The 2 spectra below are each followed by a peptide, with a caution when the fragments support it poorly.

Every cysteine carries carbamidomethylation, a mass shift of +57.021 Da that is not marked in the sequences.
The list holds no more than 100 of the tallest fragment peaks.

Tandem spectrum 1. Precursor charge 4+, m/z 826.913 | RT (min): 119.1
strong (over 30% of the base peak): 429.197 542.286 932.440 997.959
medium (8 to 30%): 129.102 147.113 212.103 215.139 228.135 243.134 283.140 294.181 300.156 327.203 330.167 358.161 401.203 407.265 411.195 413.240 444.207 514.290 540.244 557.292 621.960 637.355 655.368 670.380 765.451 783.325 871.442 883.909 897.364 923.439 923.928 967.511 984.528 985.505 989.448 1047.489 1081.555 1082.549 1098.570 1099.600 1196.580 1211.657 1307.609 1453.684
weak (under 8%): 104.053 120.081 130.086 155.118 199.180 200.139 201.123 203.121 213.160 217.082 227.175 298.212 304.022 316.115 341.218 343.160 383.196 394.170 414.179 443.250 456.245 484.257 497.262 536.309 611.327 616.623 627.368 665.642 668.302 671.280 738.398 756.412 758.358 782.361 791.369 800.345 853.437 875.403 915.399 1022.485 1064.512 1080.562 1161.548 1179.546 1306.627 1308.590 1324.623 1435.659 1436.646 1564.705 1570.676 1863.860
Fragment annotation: 104.053 = immonium M, 120.081 = immonium F, 129.102 = y1-H2O, 130.086 = y1-NH3, 147.113 = y1, 199.180 = int(II-CO), 200.139 = int(IN-CO), 212.103 = int(PN), 213.160 = int(LV), 215.139 = a2, 217.082 = int(TD), 227.175 = int(II), 228.135 = int(IN), 243.134 = b2, 283.140 = int(PNA), 294.181 = y2, 298.212 = int(AII), 300.156 = int(DAI), 316.115 = int(EDA), 327.203 = int(NLV), 330.167 = a3, 341.218 = int(INL), 343.160 = int(DIN), 358.161 = b3, 401.203 = a4, 407.265 = y3, 411.195 = int(PNAQ), 413.240 = int(DAII), 414.179 = int(MPNA), 429.197 = b4, 443.250 = int(IITD), 444.207 = int(TDIN), 456.245 = int(DINL), 484.257 = y8 2+, 514.290 = a5, 536.309 = y4, 540.244 = int(PNAQE), 542.286 = b5, 621.960 = y16 3+, 627.368 = a6, 637.355 = y5, 655.368 = b6, 665.642 = y17 3+, 668.302 = int(PNAQEQ), 738.398 = b7-H2O, 756.412 = b7, 765.451 = y6, 782.361 = y13-H2O 2+, 791.369 = y13 2+, 853.437 = b8-H2O, 871.442 = b8, 875.403 = y15-NH3 2+, 883.909 = y15 2+, 923.439 = y16-H2O 2+, 923.928 = y16-NH3 2+, 932.440 = y16 2+, 967.511 = y8, 984.528 = b9, 989.448 = y17-NH3 2+, 997.959 = y17 2+, 1047.489 = y18 2+, 1064.512 = y28 3+, 1080.562 = b10-H2O, 1081.555 = y9, 1098.570 = b10, 1179.546 = y10-NH3, 1196.580 = y10, 1211.657 = b11, 1306.627 = y11-H2O, 1307.609 = y11-NH3, 1324.623 = y11, 1435.659 = y12-H2O, 1436.646 = y12-NH3, 1453.684 = y12, 1564.705 = y13-NH3, 1863.860 = y16
Best match: LEDAIITDINLVMPNAQEQN[Deamidated]NSDKTELFK
ID confidence: 55%
Alternative assignments: LEDAIITDINLVMPNAQEQNN[Deamidated]SDKTELFK (45%)
Same sequence; the site is what is uncertain.

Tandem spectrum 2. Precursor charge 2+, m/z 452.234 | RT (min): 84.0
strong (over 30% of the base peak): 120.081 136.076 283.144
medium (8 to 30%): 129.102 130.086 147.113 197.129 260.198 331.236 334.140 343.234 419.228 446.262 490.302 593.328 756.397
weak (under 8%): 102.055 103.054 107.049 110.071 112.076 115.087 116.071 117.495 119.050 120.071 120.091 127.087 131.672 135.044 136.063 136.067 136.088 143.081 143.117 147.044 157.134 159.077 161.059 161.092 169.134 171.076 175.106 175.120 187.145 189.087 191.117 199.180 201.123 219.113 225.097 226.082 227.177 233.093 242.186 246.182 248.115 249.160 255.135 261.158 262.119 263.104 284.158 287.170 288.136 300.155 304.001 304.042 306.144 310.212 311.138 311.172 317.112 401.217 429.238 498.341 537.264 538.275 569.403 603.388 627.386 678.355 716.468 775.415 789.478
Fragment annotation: 120.081 = immonium F, 129.102 = y1-H2O, 130.086 = y1-NH3, 136.076 = immonium Y, 147.113 = y1, 242.186 = y2-H2O, 260.198 = y2, 263.104 = int(FD), 283.144 = a2, 300.155 = int(DAL), 311.138 = b2, 331.236 = y3, 334.140 = int(FDA), 429.238 = y4-NH3, 446.262 = y4, 593.328 = y5, 756.397 = y6
Best match: FYFDALK
ID confidence: 55%
Alternative assignments: FYFN[Deamidated]AIK (35%)
Different peptides fit this precursor.

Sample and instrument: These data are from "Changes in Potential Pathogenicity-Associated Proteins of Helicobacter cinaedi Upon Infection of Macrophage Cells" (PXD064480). Source species: Helicobacter cinaedi CCUG 18818 = ATCC BAA-847. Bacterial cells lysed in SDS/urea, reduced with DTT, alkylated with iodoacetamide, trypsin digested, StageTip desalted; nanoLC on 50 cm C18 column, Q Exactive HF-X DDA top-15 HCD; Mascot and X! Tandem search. Sample conditions: strain: ATCC BAA-847. Proteins were subjected to digestion with trypsin.